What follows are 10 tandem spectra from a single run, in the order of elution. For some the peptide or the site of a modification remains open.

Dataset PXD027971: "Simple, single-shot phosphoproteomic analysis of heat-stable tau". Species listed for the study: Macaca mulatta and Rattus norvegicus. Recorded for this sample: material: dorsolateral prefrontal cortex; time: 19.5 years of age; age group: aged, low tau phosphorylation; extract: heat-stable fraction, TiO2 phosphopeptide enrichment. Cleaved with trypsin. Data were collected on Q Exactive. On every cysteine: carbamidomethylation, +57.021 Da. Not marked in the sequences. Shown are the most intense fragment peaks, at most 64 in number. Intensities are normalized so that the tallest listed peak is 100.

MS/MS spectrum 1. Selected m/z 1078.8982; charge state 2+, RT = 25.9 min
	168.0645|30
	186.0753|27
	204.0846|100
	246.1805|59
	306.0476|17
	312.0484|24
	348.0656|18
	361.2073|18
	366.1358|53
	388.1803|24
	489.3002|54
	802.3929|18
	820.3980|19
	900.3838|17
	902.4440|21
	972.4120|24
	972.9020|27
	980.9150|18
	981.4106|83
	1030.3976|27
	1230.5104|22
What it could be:
- S[Phospho]GKNSQEDS[Phospho]EDSEDKDVK - 15%
- SGKNS[Phospho]QEDS[Phospho]EDSEDKDVK - 10%
- S[Phospho]GKNSQEDSEDS[Phospho]EDKDVK - 10%
- S[Phospho]GKNS[Phospho]QEDSEDSEDKDVK - 10%
Positional isomers that this scan does not fully resolve.
Fragment ions for the first candidate: 246.1805 is y2, 489.3002 is y4, 820.3980 is y7, 802.3929 is y7-H2O, 361.2073 is y3

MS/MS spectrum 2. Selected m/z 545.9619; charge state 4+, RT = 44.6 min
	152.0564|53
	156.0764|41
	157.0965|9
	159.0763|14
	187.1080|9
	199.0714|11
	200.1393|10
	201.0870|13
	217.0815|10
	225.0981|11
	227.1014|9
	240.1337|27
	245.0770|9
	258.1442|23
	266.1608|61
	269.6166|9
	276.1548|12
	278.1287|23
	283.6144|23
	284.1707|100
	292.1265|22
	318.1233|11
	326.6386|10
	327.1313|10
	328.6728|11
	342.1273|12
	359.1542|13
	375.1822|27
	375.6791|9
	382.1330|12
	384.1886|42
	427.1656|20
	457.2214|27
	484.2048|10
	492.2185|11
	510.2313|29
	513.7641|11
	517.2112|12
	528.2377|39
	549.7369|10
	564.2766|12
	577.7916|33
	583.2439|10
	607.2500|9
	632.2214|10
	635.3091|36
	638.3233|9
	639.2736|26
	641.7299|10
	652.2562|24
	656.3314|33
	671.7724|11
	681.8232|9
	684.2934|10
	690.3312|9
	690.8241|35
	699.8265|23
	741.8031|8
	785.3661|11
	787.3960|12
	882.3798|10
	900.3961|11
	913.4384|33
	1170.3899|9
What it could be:
- KDDSHSAEDS[Phospho]EDEKEDHK - 98%
Chemical formula: C82H126N25O43P
Fragment ions: 284.1707 is y2, 266.1608 is y2-H2O, 384.1886 is y6-H2O++, 528.2377 is y4, 656.3314 is y5, 510.2313 is y4-H2O, 652.2562 is b6-H2O, 283.6144 is b5-NH3++, 292.1265 is b5++, 427.1656 is b8-NH3++, 359.1542 is b3, 382.1330 is int(EDH), 342.1273 is b3-NH3, 785.3661 is y6, 671.7724 is y11-H3PO4++, 900.3961 is y7, 328.6728 is y5++, 327.1313 is b6-NH3++, 549.7369 is y9-H3PO4++, 882.3798 is y7-H2O, 326.6386 is b6-H2O++, 583.2439 is b5, 638.3233 is y5-H2O, 227.1014 is b2-NH3, 607.2500 is y10-H3PO4++

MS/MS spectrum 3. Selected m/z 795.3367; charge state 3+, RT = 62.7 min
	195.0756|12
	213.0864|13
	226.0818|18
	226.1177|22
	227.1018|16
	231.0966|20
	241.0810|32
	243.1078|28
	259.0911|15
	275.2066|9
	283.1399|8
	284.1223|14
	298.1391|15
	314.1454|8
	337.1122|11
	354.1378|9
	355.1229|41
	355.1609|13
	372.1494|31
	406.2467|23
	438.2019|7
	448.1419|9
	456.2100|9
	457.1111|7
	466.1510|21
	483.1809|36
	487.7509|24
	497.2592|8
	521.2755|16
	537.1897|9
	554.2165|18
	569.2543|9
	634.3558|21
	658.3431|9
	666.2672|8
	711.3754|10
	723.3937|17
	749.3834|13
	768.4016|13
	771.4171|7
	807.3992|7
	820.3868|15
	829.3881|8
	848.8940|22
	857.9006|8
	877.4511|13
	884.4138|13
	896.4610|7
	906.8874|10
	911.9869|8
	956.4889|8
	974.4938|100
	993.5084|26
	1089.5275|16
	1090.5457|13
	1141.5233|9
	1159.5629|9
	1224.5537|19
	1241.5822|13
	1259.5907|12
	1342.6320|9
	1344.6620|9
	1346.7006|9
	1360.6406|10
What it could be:
- EENQAGPEATTS[Phospho]DPQDLDMKK - 60%
- EENQAGPEATT[Phospho]SDPQDLDMKK - 30%
- EENQAGPEAT[Phospho]TSDPQDLDMKK - 5%
Positional isomers that this scan does not fully resolve.
Fragment ions for the first candidate: 974.4938 is y8, 355.1229 is b3-H2O, 483.1809 is b4-H2O, 241.0810 is b2-H2O, 372.1494 is int(ENQ), 243.1078 is int(NQ), 487.7509 is y8++, 406.2467 is y3, 226.1177 is int(PQ), 634.3558 is y5, 231.0966 is a2, 554.2165 is b5-H2O, 227.1018 is int(PE), 1089.5275 is y9, 521.2755 is y4, 259.0911 is b2, 298.1391 is int(PEA), 284.1223 is int(GPE), 213.0864 is int(DP), 749.3834 is y6, 355.1609 is int(AGPE), 1259.5907 is y11-H3PO4, 1360.6406 is y12-H3PO4, 906.8874 is y16++, 275.2066 is y2, 569.2543 is int(PQDLD), 354.1378 is int(ENQ-H2O), 956.4889 is y8-H2O, 857.9006 is y16-H3PO4++, 314.1454 is int(NQA), 829.3881 is y15-H3PO4++

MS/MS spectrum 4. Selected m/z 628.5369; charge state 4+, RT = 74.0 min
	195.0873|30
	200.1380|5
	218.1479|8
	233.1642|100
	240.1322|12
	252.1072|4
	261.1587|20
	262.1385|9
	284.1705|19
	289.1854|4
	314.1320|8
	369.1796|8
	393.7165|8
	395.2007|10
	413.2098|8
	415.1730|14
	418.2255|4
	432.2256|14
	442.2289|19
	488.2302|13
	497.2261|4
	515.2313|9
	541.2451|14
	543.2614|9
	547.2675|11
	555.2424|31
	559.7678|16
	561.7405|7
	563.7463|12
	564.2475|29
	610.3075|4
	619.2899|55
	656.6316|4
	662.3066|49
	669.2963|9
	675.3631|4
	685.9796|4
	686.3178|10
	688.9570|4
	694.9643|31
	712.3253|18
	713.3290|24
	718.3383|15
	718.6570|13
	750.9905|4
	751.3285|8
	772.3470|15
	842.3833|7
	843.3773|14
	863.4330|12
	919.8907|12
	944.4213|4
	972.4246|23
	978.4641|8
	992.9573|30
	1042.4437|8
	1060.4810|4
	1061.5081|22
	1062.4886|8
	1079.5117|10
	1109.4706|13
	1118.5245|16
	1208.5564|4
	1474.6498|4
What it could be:
- LFPAPSEKS[Phospho]HEETDSTKEEAAK - 70%
- LFPAPS[Phospho]EKSHEETDSTKEEAAK - 30%
Positional isomers that this scan does not fully resolve.
Fragment ions for the first candidate: 233.1642 is a2, 694.9643 is y18+++, 992.9573 is y18-H3PO4++, 1061.5081 is y10-H2O, 261.1587 is b2, 442.2289 is int(PSEK), 772.3470 is y14-H3PO4++, 718.3383 is b13-H3PO4++, 432.2256 is y8++, 488.2302 is int(TKEE), 863.4330 is y8, 547.2675 is y5, 1079.5117 is y10, 669.2963 is y12++, 751.3285 is y20+++ iso1, 978.4641 is y9, 1062.4886 is y10-NH3, 218.1479 is y2, 314.1320 is int(PSE), 200.1380 is y2-H2O, 418.2255 is y4, 944.4213 is y17-H3PO4++, 1208.5564 is y11, 675.3631 is y6, 289.1854 is y3, 1474.6498 is y13, 750.9905 is y20+++

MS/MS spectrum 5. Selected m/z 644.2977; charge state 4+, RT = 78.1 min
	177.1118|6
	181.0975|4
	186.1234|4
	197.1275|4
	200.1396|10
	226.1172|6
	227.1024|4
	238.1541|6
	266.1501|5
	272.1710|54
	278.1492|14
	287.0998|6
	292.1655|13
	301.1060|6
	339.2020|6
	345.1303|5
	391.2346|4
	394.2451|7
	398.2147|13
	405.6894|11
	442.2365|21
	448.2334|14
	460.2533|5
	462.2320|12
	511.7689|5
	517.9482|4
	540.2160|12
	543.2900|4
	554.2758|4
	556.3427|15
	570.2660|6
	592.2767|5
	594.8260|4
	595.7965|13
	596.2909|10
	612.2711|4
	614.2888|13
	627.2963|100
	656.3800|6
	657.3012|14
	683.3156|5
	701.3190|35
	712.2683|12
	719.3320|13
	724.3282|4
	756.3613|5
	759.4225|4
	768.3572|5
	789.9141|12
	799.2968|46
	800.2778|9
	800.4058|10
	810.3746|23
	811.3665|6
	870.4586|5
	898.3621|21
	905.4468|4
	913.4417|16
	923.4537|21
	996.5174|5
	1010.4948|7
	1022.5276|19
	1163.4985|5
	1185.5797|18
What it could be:
- AKTDHGAEIVYKS[Phospho]PVVSGDTS[Phospho]PR - 95%
Chemical formula: C104H170N30O42P2
Fragment ions: 272.1710 is y2, 799.2968 is y7, 701.3190 is y7-H3PO4, 810.3746 is b8, 923.4537 is b9, 442.2365 is y4-H3PO4, 898.3621 is y8, 1022.5276 is b10, 1185.5797 is b11, 614.2888 is y6-H3PO4, 292.1655 is int(YK), 789.9141 is b15-H3PO4++, 540.2160 is y4, 712.2683 is y6, 462.2320 is b9++, 405.6894 is b8++, 200.1396 is b2, 592.2767 is b6-H2O, 1163.4985 is y11-H3PO4, 996.5174 is y10-H3PO4, 511.7689 is b10++, 197.1275 is int(PV), 905.4468 is b9-H2O, 391.2346 is int(VYK)

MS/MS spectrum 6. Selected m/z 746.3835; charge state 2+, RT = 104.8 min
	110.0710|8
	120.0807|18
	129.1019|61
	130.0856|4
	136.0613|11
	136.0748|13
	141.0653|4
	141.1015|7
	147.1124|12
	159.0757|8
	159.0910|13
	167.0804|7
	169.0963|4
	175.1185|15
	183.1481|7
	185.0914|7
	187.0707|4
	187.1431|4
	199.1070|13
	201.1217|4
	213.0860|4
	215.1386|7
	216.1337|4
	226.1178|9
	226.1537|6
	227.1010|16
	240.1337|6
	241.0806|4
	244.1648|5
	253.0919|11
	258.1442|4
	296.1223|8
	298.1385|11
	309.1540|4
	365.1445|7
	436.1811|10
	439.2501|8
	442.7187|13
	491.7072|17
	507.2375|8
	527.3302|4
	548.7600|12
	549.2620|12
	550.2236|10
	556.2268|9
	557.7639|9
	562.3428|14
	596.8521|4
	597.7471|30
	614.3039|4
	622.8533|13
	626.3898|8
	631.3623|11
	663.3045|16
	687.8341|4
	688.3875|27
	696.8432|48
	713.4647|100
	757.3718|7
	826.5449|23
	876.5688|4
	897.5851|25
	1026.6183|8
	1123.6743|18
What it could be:
- GGSS[Phospho]PEALPSLLKR - 95%
Chemical formula: C61H107N18O23P
Fragment ions: 713.4647 is y6, 897.5851 is y8, 826.5449 is y7, 1123.6743 is y10, 175.1185 is y1, 562.3428 is y10++, 298.1385 is int(PEA), 1026.6183 is y9, 596.8521 is y11-H3PO4++

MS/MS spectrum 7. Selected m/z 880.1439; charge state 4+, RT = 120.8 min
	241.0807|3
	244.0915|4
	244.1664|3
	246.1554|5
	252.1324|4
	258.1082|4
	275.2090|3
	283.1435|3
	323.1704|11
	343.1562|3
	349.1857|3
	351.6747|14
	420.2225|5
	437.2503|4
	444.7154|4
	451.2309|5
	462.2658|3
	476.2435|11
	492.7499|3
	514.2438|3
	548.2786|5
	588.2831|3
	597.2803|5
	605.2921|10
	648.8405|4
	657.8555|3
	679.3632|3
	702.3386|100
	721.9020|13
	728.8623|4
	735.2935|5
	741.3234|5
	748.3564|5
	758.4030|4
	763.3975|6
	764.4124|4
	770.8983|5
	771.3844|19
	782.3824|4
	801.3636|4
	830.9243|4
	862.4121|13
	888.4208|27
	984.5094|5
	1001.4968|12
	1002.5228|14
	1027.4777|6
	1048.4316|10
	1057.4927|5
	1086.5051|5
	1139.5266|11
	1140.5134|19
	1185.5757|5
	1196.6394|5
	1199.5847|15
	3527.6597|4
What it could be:
- ERSEKEAQS[Phospho]PS[Phospho]PPHPISM[Oxidation]GPPTLWPETEAR - 45%
- ERSEKEAQS[Phospho]PSPPHPIS[Phospho]M[Oxidation]GPPTLWPETEAR - 15%
- ERS[Phospho]EKEAQSPS[Phospho]PPHPISM[Oxidation]GPPTLWPETEAR - 15%
- ERSEKEAQSPS[Phospho]PPHPIS[Phospho]M[Oxidation]GPPTLWPETEAR - 5%
Positional isomers that this scan does not fully resolve.
Fragment ions for the first candidate: 702.3386 is y6, 888.4208 is y7, 1199.5847 is y10, 351.6747 is y6++, 1001.4968 is y8, 1139.5266 is y20-H2O++, 476.2435 is y4, 605.2921 is y5, 1027.4777 is b9-H3PO4, 246.1554 is y2, 444.7154 is y7++, 648.8405 is y11++, 252.1324 is int(GPP), 492.7499 is y8-NH3++, 343.1562 is y6-NH3++, 514.2438 is b9-H3PO4++

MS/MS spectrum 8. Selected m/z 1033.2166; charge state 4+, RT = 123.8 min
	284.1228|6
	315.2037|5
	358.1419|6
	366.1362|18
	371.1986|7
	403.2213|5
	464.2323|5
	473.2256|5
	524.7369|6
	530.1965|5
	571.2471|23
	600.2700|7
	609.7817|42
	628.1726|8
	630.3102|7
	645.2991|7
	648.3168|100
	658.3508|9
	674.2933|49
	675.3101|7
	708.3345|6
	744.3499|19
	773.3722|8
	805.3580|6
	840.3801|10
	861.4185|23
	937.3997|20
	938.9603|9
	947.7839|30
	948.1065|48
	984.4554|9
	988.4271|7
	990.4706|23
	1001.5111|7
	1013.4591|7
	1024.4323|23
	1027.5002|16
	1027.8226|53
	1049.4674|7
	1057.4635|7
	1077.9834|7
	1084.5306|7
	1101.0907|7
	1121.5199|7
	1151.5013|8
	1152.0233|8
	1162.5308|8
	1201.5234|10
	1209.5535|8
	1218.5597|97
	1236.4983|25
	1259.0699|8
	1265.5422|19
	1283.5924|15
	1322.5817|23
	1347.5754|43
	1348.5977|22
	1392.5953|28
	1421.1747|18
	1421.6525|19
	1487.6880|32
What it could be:
- SVYSDRGGDSPDSS[Phospho]PEEQKSVIEIPTAPMENVPSTESK - 65%
- SVYSDRGGDSPDSSPEEQKS[Phospho]VIEIPTAPMENVPSTESK - 15%
- SVYSDRGGDSPDS[Phospho]SPEEQKSVIEIPTAPMENVPSTESK - 10%
Positional isomers that this scan does not fully resolve.
Fragment ions for the first candidate: 648.3168 is y6, 1218.5597 is y11, 609.7817 is y11++, 1487.6880 is y14, 1236.4983 is b12, 861.4185 is y8, 1024.4323 is b10, 990.4706 is y9, 571.2471 is int(PMENV), 937.3997 is b9, 744.3499 is y14++, 1265.5422 is b23++, 1201.5234 is y11-NH3, 1152.0233 is b22-H3PO4++, 1121.5199 is y10, 645.2991 is y12++, 630.3102 is y6-H2O, 805.3580 is b8-NH3, 708.3345 is b6, 358.1419 is int(PME), 464.2323 is y4

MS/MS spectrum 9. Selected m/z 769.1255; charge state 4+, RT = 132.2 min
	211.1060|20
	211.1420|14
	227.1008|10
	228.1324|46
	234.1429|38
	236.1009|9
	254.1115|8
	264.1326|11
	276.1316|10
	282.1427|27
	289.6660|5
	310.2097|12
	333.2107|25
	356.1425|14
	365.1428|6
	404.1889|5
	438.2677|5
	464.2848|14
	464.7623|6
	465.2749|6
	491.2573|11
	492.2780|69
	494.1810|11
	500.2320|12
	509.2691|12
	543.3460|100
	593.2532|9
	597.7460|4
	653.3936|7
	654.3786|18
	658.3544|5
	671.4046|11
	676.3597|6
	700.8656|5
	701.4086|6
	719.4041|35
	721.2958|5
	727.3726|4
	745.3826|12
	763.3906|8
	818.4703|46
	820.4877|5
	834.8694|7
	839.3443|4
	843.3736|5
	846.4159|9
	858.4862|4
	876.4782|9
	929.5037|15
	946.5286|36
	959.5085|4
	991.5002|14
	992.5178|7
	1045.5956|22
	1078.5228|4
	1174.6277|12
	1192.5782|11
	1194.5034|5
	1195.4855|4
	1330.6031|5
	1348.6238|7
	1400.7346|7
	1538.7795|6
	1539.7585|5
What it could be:
- VQPPSPLPSSIDSNSS[Phospho]PEEVQFQPIVSK - 30%
- VQPPSPLPSS[Phospho]IDSNSSPEEVQFQPIVSK - 15%
- VQPPSPLPS[Phospho]SIDSNSSPEEVQFQPIVSK - 15%
- VQPPSPLPSSIDS[Phospho]NSSPEEVQFQPIVSK - 15%
Positional isomers that this scan does not fully resolve.
Fragment ions for the first candidate: 543.3460 is y5, 492.2780 is int(PPSPL), 818.4703 is y7, 228.1324 is b2, 234.1429 is y2, 946.5286 is y8, 719.4041 is b7, 282.1427 is int(PPS), 333.2107 is y3, 1045.5956 is y9, 211.1060 is b2-NH3, 654.3786 is y6-NH3, 929.5037 is y8-NH3, 211.1420 is int(PL), 356.1425 is int(PEE), 310.2097 is int(PIV), 500.2320 is int(PSSID), 1174.6277 is y10, 509.2691 is b5, 671.4046 is y6, 491.2573 is b5-H2O, 264.1326 is int(PPS-H2O), 227.1008 is int(PE), 276.1316 is int(QF), 653.3936 is y6-H2O, 1400.7346 is y12, 464.7623 is y8-H2O++, 438.2677 is int(QPIV), 404.1889 is int(QFQ), 700.8656 is y12++

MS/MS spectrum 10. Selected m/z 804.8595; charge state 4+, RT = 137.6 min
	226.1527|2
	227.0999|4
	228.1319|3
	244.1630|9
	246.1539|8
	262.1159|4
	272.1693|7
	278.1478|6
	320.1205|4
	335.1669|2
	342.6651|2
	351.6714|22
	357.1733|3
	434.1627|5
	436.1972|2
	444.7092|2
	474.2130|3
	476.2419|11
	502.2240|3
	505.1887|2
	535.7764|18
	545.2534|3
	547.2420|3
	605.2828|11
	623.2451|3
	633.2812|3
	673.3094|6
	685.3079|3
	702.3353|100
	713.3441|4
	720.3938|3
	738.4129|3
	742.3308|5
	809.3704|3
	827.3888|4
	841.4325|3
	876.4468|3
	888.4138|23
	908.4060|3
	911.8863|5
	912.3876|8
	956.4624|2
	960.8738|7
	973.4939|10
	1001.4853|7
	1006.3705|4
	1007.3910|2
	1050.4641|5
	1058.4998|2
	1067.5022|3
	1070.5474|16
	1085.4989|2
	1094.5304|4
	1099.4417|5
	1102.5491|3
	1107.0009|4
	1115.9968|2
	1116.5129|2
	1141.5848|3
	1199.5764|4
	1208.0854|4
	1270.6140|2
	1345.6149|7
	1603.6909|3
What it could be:
- SEKEAQS[Phospho]PS[Phospho]PPHPISMGPPTLWPETEAR - 55%
- SEKEAQS[Phospho]PSPPHPIS[Phospho]MGPPTLWPETEAR - 25%
- SEKEAQSPS[Phospho]PPHPIS[Phospho]MGPPTLWPETEAR - 5%
Positional isomers that this scan does not fully resolve.
Fragment ions for the first candidate: 702.3353 is y6, 888.4138 is y7, 351.6714 is y6++, 476.2419 is y4, 605.2828 is y5, 912.3876 is b17-H3PO4++ iso1, 246.1539 is y2, 960.8738 is b17++, 673.3094 is b6, 911.8863 is b17-H3PO4++, 1099.4417 is b20-H2O++, 742.3308 is b7-H3PO4, 227.0999 is int(PE), 1006.3705 is b9-H3PO4, 545.2534 is b5, 685.3079 is y6-NH3, 1102.5491 is y9, 474.2130 is b4, 342.6651 is y6-H2O++, 444.7092 is y7++, 436.1972 is y7-NH3++, 1115.9968 is b21-H3PO4++
Likely co-fragmented peptide: DGFNIEEPYEDKPDKTAEAPPSEAMTLPK, charge 4, m/z 805.63; its peaks: 244.1630 is y2, 320.1205 is b3, 434.1627 is b4, 547.2420 is b5, 876.4468 is y8, 973.4939 is y9, 1070.5474 is y10, 1141.5848 is y11